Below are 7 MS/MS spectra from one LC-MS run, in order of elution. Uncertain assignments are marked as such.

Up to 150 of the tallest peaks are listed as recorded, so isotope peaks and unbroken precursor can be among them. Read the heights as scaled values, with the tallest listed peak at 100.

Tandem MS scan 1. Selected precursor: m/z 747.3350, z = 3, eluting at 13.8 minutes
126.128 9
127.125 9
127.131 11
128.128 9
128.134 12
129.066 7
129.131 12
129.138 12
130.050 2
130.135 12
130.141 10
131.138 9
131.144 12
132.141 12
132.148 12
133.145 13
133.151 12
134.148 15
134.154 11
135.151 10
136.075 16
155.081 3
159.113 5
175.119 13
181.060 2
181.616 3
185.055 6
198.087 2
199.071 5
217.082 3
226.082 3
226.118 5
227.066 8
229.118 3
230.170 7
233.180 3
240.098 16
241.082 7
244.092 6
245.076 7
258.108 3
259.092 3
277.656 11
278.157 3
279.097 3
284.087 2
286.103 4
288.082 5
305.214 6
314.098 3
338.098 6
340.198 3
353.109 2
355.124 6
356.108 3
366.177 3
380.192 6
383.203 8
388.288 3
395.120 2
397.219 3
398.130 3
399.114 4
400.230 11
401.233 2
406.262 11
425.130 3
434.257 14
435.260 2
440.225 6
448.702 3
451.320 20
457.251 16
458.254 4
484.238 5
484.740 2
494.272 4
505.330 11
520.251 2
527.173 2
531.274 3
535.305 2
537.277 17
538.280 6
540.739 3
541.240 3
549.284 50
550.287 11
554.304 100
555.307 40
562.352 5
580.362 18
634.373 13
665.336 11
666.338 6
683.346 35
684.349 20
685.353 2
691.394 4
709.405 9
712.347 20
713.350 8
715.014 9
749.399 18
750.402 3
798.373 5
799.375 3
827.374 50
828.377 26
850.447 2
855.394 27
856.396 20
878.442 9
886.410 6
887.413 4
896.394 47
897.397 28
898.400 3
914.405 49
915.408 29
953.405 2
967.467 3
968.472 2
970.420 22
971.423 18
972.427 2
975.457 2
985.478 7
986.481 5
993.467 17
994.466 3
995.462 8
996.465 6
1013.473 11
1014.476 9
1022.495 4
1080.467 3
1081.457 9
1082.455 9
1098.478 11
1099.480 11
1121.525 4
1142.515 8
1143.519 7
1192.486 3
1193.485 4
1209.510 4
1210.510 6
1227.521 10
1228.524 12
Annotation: 175.119 (y1 +R); 400.230 (y3 +PQ); 457.251 (y4 +G); 554.304 (y5 +P); 277.656 (y5++); 683.346 (y6 +E); 798.373 (y7 +D); 855.394 (y8 +G); 970.420 (y9 +D); 1098.478 (y10 +Q); 1227.521 (y11 +E); 434.257 (b1 +(tmtpro)-E); 549.284 (b2 +D); 712.347 (b3 +Y); 827.374 (b4 +D); 914.405 (b5 +S); 1013.473 (b6 +V); 1142.515 (b7 +E); 383.203 (y3-NH3); 440.225 (y4-NH3); 537.277 (y5-NH3); 665.336 (y6-H2O); 1080.467 (y10-H2O); 1081.457 (y10-NH3); 540.739 (y10-H2O++); 1209.510 (y11-H2O); 531.274 (b2-H2O); 896.394 (b5-H2O); 995.462 (b6-H2O); 406.262 (a1); 799.375 (a4); 886.410 (a5); 985.478 (a6); 155.081 (internal PG); 217.082 (internal DE-CO); 226.118 (internal PQ); 227.066 (internal DE-H2O); 229.118 (internal VE); 240.098 (internal EQ-H2O); 244.092 (internal QD); 245.076 (internal DE); 258.108 (internal EQ); 279.097 (internal DY); 288.082 (internal DGD); 380.192 (internal PGPQ); 136.075 (Y immonium); 305.214 (intact tag); 126.128 (reporter); 127.125 (reporter); 127.131 (reporter); 128.128 (reporter); 128.134 (reporter); 129.131 (reporter); 129.138 (reporter); 130.135 (reporter); 130.141 (reporter); 131.138 (reporter); 131.144 (reporter); 132.141 (reporter); 132.148 (reporter); 133.145 (reporter); 133.151 (reporter); 134.148 (reporter); 134.154 (reporter); 135.151 (reporter); 278.157 (y5++ isotope); 401.233 (y3 isotope); 435.260 (b1 isotope); 458.254 (y4 isotope); 538.280 (y5-NH3 isotope); 541.240 (y10-H2O++ isotope); 550.287 (b2 isotope); 555.307 (y5 isotope); 666.338 (y6-H2O isotope); 684.349 (y6 isotope); 685.353 (y6 2nd isotope); 713.350 (b3 isotope); 828.377 (b4 isotope); 856.396 (y8 isotope); 887.413 (a5 isotope); 897.397 (b5-H2O isotope); 898.400 (b5-H2O 2nd isotope); 915.408 (b5 isotope); 971.423 (y9 isotope); 972.427 (y9 2nd isotope); 986.481 (a6 isotope); 996.465 (b6-H2O isotope); 1014.476 (b6 isotope); 1082.455 (y10-NH3 isotope); 1099.480 (y10 isotope); 1143.519 (b7 isotope); 1228.524 (y11 isotope)
Assignment: (tmtpro)-EDYDSVEQDGDEPGPQR [99%]

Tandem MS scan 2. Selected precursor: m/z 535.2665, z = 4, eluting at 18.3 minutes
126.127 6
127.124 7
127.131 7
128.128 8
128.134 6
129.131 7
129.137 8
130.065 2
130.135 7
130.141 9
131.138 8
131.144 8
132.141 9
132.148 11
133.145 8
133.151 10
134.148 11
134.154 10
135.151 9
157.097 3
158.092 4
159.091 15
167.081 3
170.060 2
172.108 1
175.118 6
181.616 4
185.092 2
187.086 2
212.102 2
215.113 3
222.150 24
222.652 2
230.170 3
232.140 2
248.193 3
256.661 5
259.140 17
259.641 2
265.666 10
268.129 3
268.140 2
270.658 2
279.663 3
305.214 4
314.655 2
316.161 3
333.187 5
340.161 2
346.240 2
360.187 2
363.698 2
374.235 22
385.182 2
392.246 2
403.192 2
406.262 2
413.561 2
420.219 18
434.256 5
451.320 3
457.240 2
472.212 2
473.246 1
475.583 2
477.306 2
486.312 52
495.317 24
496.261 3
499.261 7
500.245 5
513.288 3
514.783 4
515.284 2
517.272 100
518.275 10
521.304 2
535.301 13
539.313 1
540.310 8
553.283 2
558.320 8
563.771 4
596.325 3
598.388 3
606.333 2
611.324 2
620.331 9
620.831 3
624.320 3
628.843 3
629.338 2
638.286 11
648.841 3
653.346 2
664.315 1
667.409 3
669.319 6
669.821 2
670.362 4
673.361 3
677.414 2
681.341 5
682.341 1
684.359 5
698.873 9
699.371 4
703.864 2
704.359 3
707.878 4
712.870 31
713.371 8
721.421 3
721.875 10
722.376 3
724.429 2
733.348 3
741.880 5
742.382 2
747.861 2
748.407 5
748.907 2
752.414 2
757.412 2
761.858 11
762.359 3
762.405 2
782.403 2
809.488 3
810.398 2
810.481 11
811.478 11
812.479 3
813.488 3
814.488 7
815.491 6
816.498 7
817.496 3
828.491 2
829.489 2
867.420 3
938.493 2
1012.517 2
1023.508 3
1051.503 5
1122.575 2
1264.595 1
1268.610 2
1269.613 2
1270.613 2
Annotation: 175.118 (y1 +R); 232.140 (y2 +G); 333.187 (y3 +T); 420.219 (y4 +S); 517.272 (y5 +P); 259.140 (y5++); 673.361 (y7 +GV); 1012.517 (y10 +PNQ); 648.841 (y12++ +QR); 741.880 (y13++ +W); 472.212 (b1 +(tmtpro)-S(ph)); 563.771 (b6++); 669.319 (b8++ +PN); 733.348 (b9++ +Q); 761.858 (b10++ +G); 158.092 (y1-NH3); 215.113 (y2-NH3); 316.161 (y3-NH3); 403.192 (y4-NH3); 499.261 (y5-H2O); 500.245 (y5-NH3); 558.320 (b3-H3PO4); 638.286 (b3-H2O); 514.783 (b6-H3PO4++); 620.331 (b8-H3PO4++); 684.359 (b9-H3PO4++); 712.870 (b10-H3PO4++); 762.405 (b11-H3PO4++); 157.097 (internal GV); 167.081 (internal PS-H2O); 185.092 (internal PS); 212.102 (internal PN); 340.161 (internal PNQ); 496.261 (internal QRPN); 159.091 (W immonium); 305.214 (intact tag); 126.127 (reporter); 127.124 (reporter); 127.131 (reporter); 128.128 (reporter); 128.134 (reporter); 129.131 (reporter); 129.137 (reporter); 130.135 (reporter); 130.141 (reporter); 131.138 (reporter); 131.144 (reporter); 132.141 (reporter); 132.148 (reporter); 133.145 (reporter); 133.151 (reporter); 134.148 (reporter); 134.154 (reporter); 135.151 (reporter); 259.641 (y5++ isotope); 515.284 (b6-H3PO4++ isotope); 518.275 (y5 isotope); 620.831 (b8-H3PO4++ isotope); 669.821 (b8++ isotope); 713.371 (b10-H3PO4++ isotope); 742.382 (y13++ isotope); 762.359 (b10++ isotope)
Assignment: (tmtpro)-S(ph)PSWQRPNQGVPSTGR [95%]

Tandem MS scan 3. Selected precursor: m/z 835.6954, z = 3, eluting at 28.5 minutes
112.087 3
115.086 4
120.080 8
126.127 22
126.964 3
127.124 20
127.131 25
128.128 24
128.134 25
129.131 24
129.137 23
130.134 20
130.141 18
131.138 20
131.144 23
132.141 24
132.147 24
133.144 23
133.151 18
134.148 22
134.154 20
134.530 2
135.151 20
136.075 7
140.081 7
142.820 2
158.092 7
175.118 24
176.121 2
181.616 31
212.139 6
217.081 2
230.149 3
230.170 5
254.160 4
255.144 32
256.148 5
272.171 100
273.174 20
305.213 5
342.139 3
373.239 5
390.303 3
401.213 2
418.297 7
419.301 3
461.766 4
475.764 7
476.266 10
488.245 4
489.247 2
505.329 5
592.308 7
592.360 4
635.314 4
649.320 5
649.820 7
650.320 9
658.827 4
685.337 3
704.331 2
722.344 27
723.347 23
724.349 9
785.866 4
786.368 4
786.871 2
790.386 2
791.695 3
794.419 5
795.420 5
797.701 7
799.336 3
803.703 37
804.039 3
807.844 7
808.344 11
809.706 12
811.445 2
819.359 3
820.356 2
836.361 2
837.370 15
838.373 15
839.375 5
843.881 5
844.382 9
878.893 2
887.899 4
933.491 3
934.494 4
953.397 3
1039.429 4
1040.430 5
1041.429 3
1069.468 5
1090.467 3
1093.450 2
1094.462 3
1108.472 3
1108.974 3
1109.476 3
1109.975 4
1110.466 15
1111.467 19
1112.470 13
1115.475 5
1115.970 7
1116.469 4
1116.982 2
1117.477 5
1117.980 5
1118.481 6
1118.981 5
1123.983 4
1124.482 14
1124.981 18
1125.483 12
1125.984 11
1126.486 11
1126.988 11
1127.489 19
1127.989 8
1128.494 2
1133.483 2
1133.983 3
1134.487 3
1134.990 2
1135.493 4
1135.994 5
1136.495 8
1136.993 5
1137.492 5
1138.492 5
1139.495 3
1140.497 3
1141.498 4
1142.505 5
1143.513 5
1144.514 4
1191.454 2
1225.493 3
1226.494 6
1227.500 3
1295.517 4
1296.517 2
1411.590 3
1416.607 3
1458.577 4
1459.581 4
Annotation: 175.118 (y1 +R); 272.171 (y2 +P); 401.213 (y3 +E); 488.245 (y4 +S); 635.314 (y5 +F); 722.344 (y6 +S); 837.370 (y7 +D); 1039.429 (y9 +SD); 1110.466 (y10 +A); 1225.493 (y11 +D); 418.297 (b1 +(tmtpro)-L); 505.329 (b2 +S); 592.360 (b3 +S); 794.419 (b5 +SD); 475.764 (b6++ +R); 158.092 (y1-NH3); 254.160 (y2-H2O); 255.144 (y2-NH3); 704.331 (y6-H2O); 819.359 (y7-H2O); 1093.450 (y10-NH3); 933.491 (b6-NH3); 649.320 (b9-H3PO4++); 785.866 (b12-H3PO4++); 390.303 (a1); 217.081 (internal SE); 112.087 (R-NH3 immonium); 120.080 (F immonium); 136.075 (Y immonium); 305.213 (intact tag); 126.127 (reporter); 127.124 (reporter); 127.131 (reporter); 128.128 (reporter); 128.134 (reporter); 129.131 (reporter); 129.137 (reporter); 130.134 (reporter); 130.141 (reporter); 131.138 (reporter); 131.144 (reporter); 132.141 (reporter); 132.147 (reporter); 133.144 (reporter); 133.151 (reporter); 134.148 (reporter); 134.154 (reporter); 135.151 (reporter); 176.121 (y1 isotope); 256.148 (y2-NH3 isotope); 273.174 (y2 isotope); 419.301 (b1 isotope); 489.247 (y4 isotope); 649.820 (b9-H3PO4++ isotope); 650.320 (b9-H3PO4++ 2nd isotope); 723.347 (y6 isotope); 724.349 (y6 2nd isotope); 786.368 (b12-H3PO4++ isotope); 786.871 (b12-H3PO4++ 2nd isotope); 795.420 (b5 isotope); 820.356 (y7-H2O isotope); 838.373 (y7 isotope); 839.375 (y7 2nd isotope); 1040.430 (y9 isotope); 1041.429 (y9 2nd isotope); 1094.462 (y10-NH3 isotope); 1111.467 (y10 isotope); 1112.470 (y10 2nd isotope)
Assignment: (tmtpro)-LSSSDRYS(ph)DASDDSFSEPR [99%]

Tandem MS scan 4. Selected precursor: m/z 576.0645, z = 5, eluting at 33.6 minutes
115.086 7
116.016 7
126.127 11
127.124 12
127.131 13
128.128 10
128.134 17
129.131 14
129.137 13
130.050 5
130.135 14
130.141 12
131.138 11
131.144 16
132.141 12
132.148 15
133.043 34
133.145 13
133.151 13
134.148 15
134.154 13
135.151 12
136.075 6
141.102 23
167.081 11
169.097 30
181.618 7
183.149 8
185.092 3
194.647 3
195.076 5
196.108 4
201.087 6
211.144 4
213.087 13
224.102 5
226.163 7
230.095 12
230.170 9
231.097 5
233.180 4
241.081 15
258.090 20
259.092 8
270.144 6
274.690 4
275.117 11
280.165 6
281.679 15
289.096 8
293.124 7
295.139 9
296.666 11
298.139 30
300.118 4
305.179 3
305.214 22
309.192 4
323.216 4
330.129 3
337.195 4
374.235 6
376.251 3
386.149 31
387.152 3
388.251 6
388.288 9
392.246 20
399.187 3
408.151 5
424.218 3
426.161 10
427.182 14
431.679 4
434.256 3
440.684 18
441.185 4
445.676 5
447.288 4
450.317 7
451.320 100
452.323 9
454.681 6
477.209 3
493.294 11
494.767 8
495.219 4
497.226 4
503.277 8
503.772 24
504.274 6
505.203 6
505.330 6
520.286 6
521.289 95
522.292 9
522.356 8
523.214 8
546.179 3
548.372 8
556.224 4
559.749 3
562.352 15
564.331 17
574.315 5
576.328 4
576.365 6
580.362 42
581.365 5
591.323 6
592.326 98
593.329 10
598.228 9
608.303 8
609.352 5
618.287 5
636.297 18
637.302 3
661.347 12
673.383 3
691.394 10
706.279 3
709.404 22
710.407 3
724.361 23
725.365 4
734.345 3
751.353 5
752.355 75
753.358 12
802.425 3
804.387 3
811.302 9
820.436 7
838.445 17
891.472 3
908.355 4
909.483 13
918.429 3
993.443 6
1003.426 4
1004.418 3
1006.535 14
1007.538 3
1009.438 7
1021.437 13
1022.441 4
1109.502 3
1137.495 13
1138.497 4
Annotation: 451.320 (y1 +K(tmtpro)); 226.163 (y1++); 580.362 (y2 +E); 709.404 (y3 +E); 838.445 (y4 +E); 909.483 (y5 +A); 1006.535 (y6 +P); 503.772 (y6++); 392.246 (b1 +(tmtpro)-S); 521.289 (b2 +E); 592.326 (b3 +A); 752.355 (b4 +C(cam)); 1009.438 (b6 +PC(cam)); 1137.495 (b7 +Q); 562.352 (y2-H2O); 281.679 (y2-H2O++); 691.394 (y3-H2O); 820.436 (y4-H2O); 891.472 (y5-H2O); 494.767 (y6-H2O++); 503.277 (b2-H2O); 574.315 (b3-H2O); 734.345 (b4-H2O); 493.294 (a2); 564.331 (a3); 724.361 (a4); 1109.502 (a7); 141.102 (internal PA-CO); 169.097 (internal PA); 183.149 (internal PL-CO); 185.092 (internal PD-CO); 201.087 (internal EA); 211.144 (internal PL); 213.087 (internal PD); 230.095 (internal C(cam)P-CO); 231.097 (internal EE-CO); 241.081 (internal EE-H2O); 258.090 (internal C(cam)P); 259.092 (internal EE); 289.096 (internal C(cam)Q); 298.139 (internal PAE); 300.118 (internal PDS); 330.129 (internal AEE); 386.149 (internal PC(cam)Q); 427.182 (internal PAEE); 546.179 (internal C(cam)PC(cam)Q); 556.224 (internal PAEEE); 598.228 (internal PC(cam)QPD); 133.043 (C(cam) immonium); 305.214 (intact tag); 126.127 (reporter); 127.124 (reporter); 127.131 (reporter); 128.128 (reporter); 128.134 (reporter); 129.131 (reporter); 129.137 (reporter); 130.135 (reporter); 130.141 (reporter); 131.138 (reporter); 131.144 (reporter); 132.141 (reporter); 132.148 (reporter); 133.145 (reporter); 133.151 (reporter); 134.148 (reporter); 134.154 (reporter); 135.151 (reporter); 387.152 (internal PC(cam)Q isotope); 452.323 (y1 isotope); 504.274 (y6++ isotope); 522.292 (b2 isotope); 581.365 (y2 isotope); 593.329 (b3 isotope); 710.407 (y3 isotope); 725.365 (a4 isotope); 753.358 (b4 isotope); 1007.538 (y6 isotope); 1138.497 (b7 isotope)
Assignment: (tmtpro)-SEAC(cam)PC(cam)QPDSGS(ph)PLPAEEEK(tmtpro) [80%] or (tmtpro)-SEAC(cam)PC(cam)QPDS(ph)GSPLPAEEEK(tmtpro) [20%]
Localization is not certain.

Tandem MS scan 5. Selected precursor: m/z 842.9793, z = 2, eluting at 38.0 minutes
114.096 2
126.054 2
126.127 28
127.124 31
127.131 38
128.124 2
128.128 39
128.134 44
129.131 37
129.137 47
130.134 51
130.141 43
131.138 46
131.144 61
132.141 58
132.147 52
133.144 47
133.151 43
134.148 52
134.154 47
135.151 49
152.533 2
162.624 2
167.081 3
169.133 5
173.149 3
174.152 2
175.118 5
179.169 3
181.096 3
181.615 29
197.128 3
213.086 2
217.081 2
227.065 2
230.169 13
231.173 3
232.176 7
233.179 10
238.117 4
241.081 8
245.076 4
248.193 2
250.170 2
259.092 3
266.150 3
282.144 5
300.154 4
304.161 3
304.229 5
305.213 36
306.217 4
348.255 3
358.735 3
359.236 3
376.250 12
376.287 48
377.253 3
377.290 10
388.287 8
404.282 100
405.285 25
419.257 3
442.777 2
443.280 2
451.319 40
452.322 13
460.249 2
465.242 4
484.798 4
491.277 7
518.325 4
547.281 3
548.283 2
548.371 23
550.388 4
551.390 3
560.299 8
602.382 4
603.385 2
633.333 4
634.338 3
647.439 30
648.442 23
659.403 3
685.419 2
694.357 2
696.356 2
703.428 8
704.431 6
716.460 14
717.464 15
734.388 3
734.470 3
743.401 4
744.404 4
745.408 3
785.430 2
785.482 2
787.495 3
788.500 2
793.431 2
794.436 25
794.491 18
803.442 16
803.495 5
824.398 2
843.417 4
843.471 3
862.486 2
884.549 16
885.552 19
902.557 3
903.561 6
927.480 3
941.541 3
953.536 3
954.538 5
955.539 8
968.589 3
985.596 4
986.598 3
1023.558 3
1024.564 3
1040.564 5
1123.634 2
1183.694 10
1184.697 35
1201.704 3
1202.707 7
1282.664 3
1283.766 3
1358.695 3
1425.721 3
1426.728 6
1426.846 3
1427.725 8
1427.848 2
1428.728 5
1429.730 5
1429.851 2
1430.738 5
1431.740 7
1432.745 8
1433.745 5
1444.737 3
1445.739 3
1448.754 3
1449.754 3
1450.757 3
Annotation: 451.319 (y1 +K(tmtpro)); 550.388 (y2 +V); 647.439 (y3 +P); 404.282 (b1 +(tmtpro)-V); 602.382 (b3 +PT); 703.428 (b4 +T); 716.460 (y4-H3PO4); 787.495 (y5-H3PO4); 884.549 (y6-H3PO4); 442.777 (y6-H3PO4++); 985.596 (y7-H3PO4); 1183.694 (y9-H3PO4); 685.419 (b4-H2O); 376.287 (a1); 282.144 (internal PTT-H2O); 300.154 (internal PTT); 305.213 (intact tag); 126.127 (reporter); 127.124 (reporter); 127.131 (reporter); 128.124 (reporter); 128.128 (reporter); 128.134 (reporter); 129.131 (reporter); 129.137 (reporter); 130.134 (reporter); 130.141 (reporter); 131.138 (reporter); 131.144 (reporter); 132.141 (reporter); 132.147 (reporter); 133.144 (reporter); 133.151 (reporter); 134.148 (reporter); 134.154 (reporter); 135.151 (reporter); 306.217 (intact tag isotope); 377.290 (a1 isotope); 405.285 (b1 isotope); 443.280 (y6-H3PO4++ isotope); 452.322 (y1 isotope); 551.390 (y2 isotope); 603.385 (b3 isotope); 648.442 (y3 isotope); 704.431 (b4 isotope); 788.500 (y5-H3PO4 isotope); 986.598 (y7-H3PO4 isotope)
Assignment: (tmtpro)-VPTTPAS(ph)PVK(tmtpro) [99%]

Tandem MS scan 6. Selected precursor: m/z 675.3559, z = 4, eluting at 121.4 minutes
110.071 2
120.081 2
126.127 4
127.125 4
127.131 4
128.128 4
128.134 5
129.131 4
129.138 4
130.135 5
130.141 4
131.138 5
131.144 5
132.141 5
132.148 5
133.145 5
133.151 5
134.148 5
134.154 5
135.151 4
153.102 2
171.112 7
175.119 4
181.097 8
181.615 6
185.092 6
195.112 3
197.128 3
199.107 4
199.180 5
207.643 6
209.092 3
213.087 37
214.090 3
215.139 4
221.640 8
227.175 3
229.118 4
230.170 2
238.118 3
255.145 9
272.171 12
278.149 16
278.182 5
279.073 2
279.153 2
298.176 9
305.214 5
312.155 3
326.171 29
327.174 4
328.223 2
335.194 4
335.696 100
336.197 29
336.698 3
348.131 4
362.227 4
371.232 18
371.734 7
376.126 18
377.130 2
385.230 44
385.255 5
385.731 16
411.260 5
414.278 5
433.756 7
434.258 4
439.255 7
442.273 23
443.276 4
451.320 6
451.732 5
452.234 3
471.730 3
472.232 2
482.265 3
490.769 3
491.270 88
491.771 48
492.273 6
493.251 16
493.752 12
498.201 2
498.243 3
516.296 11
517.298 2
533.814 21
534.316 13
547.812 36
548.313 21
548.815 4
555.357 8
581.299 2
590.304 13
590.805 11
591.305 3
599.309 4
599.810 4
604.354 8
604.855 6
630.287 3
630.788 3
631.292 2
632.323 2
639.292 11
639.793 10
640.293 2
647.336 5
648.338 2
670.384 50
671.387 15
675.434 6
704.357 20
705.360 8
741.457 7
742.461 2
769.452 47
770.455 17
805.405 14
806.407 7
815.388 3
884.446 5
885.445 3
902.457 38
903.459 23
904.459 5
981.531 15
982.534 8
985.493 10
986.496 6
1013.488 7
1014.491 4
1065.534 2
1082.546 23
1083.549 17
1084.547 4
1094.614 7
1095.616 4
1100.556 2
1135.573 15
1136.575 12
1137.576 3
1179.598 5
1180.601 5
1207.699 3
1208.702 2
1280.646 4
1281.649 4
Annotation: 175.119 (y1 +R); 272.171 (y2 +P); 385.255 (y3 +L); 516.296 (y4 +M); 647.336 (y5 +M); 704.357 (y6 +G); 805.405 (y7 +T); 902.457 (y8 +P); 451.732 (y8++); 639.292 (y11++ +PPT(ph)); 442.273 (b1 +(tmtpro)-H); 221.640 (b1++); 555.357 (b2 +L); 278.182 (b2++); 670.384 (b3 +D); 335.696 (b3++); 769.452 (b4 +V); 385.230 (b4++); 433.756 (b5++ +P); 981.531 (b6 +D); 491.270 (b6++); 1094.614 (b7 +I); 547.812 (b7++); 1207.699 (b8 +I); 604.354 (b8++); 255.145 (y2-NH3); 884.446 (y8-H2O); 985.493 (y9-H3PO4); 493.251 (y9-H3PO4++); 1082.546 (y10-H3PO4); 1179.598 (y11-H3PO4); 590.304 (y11-H3PO4++); 630.287 (y11-H2O++); 1280.646 (y12-H3PO4); 482.265 (b6-H2O++); 414.278 (a1); 741.457 (a4); 171.112 (internal TP-CO); 181.097 (internal TP-H2O); 185.092 (internal PD-CO); 195.112 (internal PP); 197.128 (internal VP); 199.107 (internal TP); 199.180 (internal II-CO); 213.087 (internal PD); 215.139 (internal IT); 227.175 (internal II); 229.118 (internal LD); 279.073 (internal PT(ph)); 312.155 (internal DVP); 326.171 (internal PDI); 328.223 (internal IIT); 376.126 (internal PPT(ph)); 439.255 (internal PDII); 631.292 (internal PTGMML); 110.071 (H immonium); 305.214 (intact tag); 126.127 (reporter); 127.125 (reporter); 127.131 (reporter); 128.128 (reporter); 128.134 (reporter); 129.131 (reporter); 129.138 (reporter); 130.135 (reporter); 130.141 (reporter); 131.138 (reporter); 131.144 (reporter); 132.141 (reporter); 132.148 (reporter); 133.145 (reporter); 133.151 (reporter); 134.148 (reporter); 134.154 (reporter); 135.151 (reporter); 214.090 (internal PD isotope); 327.174 (internal PDI isotope); 336.197 (b3++ isotope); 336.698 (b3++ 2nd isotope); 377.130 (internal PPT(ph) isotope); 385.731 (b4++ isotope); 434.258 (b5++ isotope); 443.276 (b1 isotope); 452.234 (y8++ isotope); 491.771 (b6++ isotope); 492.273 (b6++ 2nd isotope); 493.752 (y9-H3PO4++ isotope); 517.298 (y4 isotope); 548.313 (b7++ isotope); 548.815 (b7++ 2nd isotope); 590.805 (y11-H3PO4++ isotope); 591.305 (y11-H3PO4++ 2nd isotope); 604.855 (b8++ isotope); 630.788 (y11-H2O++ isotope); 639.793 (y11++ isotope); 640.293 (y11++ 2nd isotope); 648.338 (y5 isotope); 671.387 (b3 isotope); 705.360 (y6 isotope); 742.461 (a4 isotope); 770.455 (b4 isotope); 806.407 (y7 isotope); 885.445 (y8-H2O isotope); 903.459 (y8 isotope); 904.459 (y8 2nd isotope); 982.534 (b6 isotope); 986.496 (y9-H3PO4 isotope); 1083.549 (y10-H3PO4 isotope); 1084.547 (y10-H3PO4 2nd isotope); 1095.616 (b7 isotope); 1180.601 (y11-H3PO4 isotope); 1208.702 (b8 isotope); 1281.649 (y12-H3PO4 isotope)
Assignment: (tmtpro)-HLDVPDIIITPPT(ph)PTGMMLPR [95%]

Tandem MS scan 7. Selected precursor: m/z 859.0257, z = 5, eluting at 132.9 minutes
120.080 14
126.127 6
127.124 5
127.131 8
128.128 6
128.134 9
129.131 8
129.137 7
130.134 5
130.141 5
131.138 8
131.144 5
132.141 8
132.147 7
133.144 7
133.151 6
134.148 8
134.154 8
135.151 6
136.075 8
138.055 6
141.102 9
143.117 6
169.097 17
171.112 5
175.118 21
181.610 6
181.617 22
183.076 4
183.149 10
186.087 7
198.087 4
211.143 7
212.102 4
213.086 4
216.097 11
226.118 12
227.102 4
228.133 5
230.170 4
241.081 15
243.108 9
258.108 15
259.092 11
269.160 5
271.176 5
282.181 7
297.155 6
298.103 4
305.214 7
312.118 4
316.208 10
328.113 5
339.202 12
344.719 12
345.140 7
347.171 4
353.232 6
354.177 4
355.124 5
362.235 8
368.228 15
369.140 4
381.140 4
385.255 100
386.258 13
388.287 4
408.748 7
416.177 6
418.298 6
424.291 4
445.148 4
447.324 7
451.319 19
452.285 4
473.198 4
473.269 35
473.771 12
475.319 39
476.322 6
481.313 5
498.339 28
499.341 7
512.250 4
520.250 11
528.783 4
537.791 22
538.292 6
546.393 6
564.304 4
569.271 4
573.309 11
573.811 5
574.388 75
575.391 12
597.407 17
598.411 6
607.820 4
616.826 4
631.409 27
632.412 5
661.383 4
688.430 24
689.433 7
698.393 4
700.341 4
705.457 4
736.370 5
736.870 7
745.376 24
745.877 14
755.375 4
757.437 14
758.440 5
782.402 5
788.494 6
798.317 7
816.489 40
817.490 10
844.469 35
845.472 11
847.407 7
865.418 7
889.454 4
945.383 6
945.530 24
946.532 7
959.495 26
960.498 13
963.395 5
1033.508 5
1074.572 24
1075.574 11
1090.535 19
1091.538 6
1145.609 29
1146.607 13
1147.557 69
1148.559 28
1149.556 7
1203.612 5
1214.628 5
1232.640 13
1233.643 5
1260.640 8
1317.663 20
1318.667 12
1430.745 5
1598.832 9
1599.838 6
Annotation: 175.118 (y1 +R); 385.255 (y3 +PL); 498.339 (y4 +I); 597.407 (y5 +V); 757.437 (y6 +C(cam)); 844.469 (y7 +S); 959.495 (y8 +D); 1090.535 (y9 +M); 1147.557 (y10 +G); 1260.640 (y11 +I); 1317.663 (y12 +G); 1430.745 (y13 +L); 1598.832 (y15 +PA); 362.235 (b1 +(tmtpro)-G); 475.319 (b2 +L); 574.388 (b3 +V); 631.409 (b4 +G); 688.430 (b5 +G); 816.489 (b6 +Q); 945.530 (b7 +E); 1074.572 (b8 +E); 1145.609 (b9 +A); 1232.640 (b10 +S); 271.176 (y2-NH3); 368.228 (y3-NH3); 481.313 (y4-NH3); 1214.628 (b10-H2O); 447.324 (a2); 546.393 (a3); 788.494 (a6); 141.102 (internal PA-CO); 143.117 (internal GL-CO); 169.097 (internal PA); 171.112 (internal GL); 183.149 (internal LP-CO); 186.087 (internal GQ); 198.087 (internal SQ-H2O); 211.143 (internal LP); 216.097 (internal SQ); 226.118 (internal PAG); 228.133 (internal GIG); 241.081 (internal EE-H2O); 243.108 (internal GGQ); 258.108 (internal QE); 259.092 (internal EE); 282.181 (internal LPA); 297.155 (internal PAGA); 339.202 (internal AGLP); 345.140 (internal SQE); 354.177 (internal PAGAG); 416.177 (internal EASQ); 452.285 (internal PALGI); 120.080 (F immonium); 305.214 (intact tag); 126.127 (reporter); 127.124 (reporter); 127.131 (reporter); 128.128 (reporter); 128.134 (reporter); 129.131 (reporter); 129.137 (reporter); 130.134 (reporter); 130.141 (reporter); 131.138 (reporter); 131.144 (reporter); 132.141 (reporter); 132.147 (reporter); 133.144 (reporter); 133.151 (reporter); 134.148 (reporter); 134.154 (reporter); 135.151 (reporter); 386.258 (y3 isotope); 476.322 (b2 isotope); 499.341 (y4 isotope); 575.391 (b3 isotope); 598.411 (y5 isotope); 632.412 (b4 isotope); 689.433 (b5 isotope); 758.440 (y6 isotope); 817.490 (b6 isotope); 845.472 (y7 isotope); 946.532 (b7 isotope); 960.498 (y8 isotope); 1075.574 (b8 isotope); 1091.538 (y9 isotope); 1146.607 (b9 isotope); 1148.559 (y10 isotope); 1149.556 (y10 2nd isotope); 1233.643 (b10 isotope); 1318.667 (y12 isotope); 1599.838 (y15 isotope)
Assignment: (tmtpro)-GLVGGQEEASQEAGLPAGAGPS(ph)PTFPALGIGMDSC(cam)VIPLR [80%] or (tmtpro)-GLVGGQEEASQEAGLPAGAGPSPT(ph)FPALGIGMDSC(cam)VIPLR [15%]
Localization is not certain.

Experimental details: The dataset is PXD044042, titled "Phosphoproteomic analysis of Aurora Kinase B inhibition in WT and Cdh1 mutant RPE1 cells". Organism of origin: Homo sapiens. The study asks how inhibition of Aurora kinase B with barasertib changes protein phosphorylation in wild-type and Cdh1 mutant RPE1 cells. Conditions were multiplexed with TMT16 labelling, and phosphopeptides were enriched and analysed; both runs hold the pooled labelled mix. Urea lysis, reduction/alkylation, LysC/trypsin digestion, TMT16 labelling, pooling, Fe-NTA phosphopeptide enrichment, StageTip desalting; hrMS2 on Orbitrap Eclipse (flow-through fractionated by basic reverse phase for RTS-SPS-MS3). Conditions of this sample: strain: RPE1; material: cells; tmt mix: wild type and Cdh1 mutant, barasertib and untreated. Enzymatic digestion was performed using trypsin. Instrument used: Orbitrap Eclipse. Fragmentation used: HCD.